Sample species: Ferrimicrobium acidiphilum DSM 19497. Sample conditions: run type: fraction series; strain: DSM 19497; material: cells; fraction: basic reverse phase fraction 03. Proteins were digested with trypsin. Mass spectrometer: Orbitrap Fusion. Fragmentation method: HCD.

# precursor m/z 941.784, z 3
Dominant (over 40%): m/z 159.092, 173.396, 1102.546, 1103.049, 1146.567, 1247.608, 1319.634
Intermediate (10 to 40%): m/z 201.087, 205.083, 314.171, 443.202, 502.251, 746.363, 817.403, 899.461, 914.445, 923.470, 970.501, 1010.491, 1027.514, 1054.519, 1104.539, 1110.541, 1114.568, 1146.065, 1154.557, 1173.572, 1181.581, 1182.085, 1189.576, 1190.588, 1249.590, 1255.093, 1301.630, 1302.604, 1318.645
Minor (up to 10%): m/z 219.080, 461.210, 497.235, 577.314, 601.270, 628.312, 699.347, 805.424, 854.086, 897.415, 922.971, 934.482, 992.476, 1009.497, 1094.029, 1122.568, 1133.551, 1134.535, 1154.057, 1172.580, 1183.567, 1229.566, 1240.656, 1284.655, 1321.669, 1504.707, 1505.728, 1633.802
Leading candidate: ANGSIANASGALYEWAGGYAFHLPTVAD
P(correct): 0.90
Modified residues: none | Chemical formula: C128H183N33O40 | Monoisotopic mass: 2822.3300 Da | Cleavages seen: 13 of 27 | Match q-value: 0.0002 | Organism: Ferrimicrobium acidiphilum | Observed mass: 2822.330 Da | Stretches of unproven order: A1-N7, S9-A11, F21-L23, P24-V26, A27-D28
Fragment matches: 205.083 y2+ +AD, 502.251 y5+ +PTV, 899.461 y8+ +FHL, 970.501 y9+ +A, 1133.551 y10+ +Y, 1247.608 y12+ +GG, 1318.645 y13+ +A, 1504.707 y14+ +W, 628.312 b7+, 699.347 b8+ +A, 914.445 b11+ +SGA, 1027.514 b12+ +L, 1190.588 b13+ +Y, 1319.634 b14+ +E, 1505.728 b15+ +W, 497.235 b6-NH3+, 897.415 b11-NH3+, 1009.497 b12-H2O+, 1010.491 b12-NH3+, 1172.580 b13-H2O+, 1173.572 b13-NH3+, 1301.630 b14-H2O+, 1302.604 b14-NH3+, 159.092 immonium W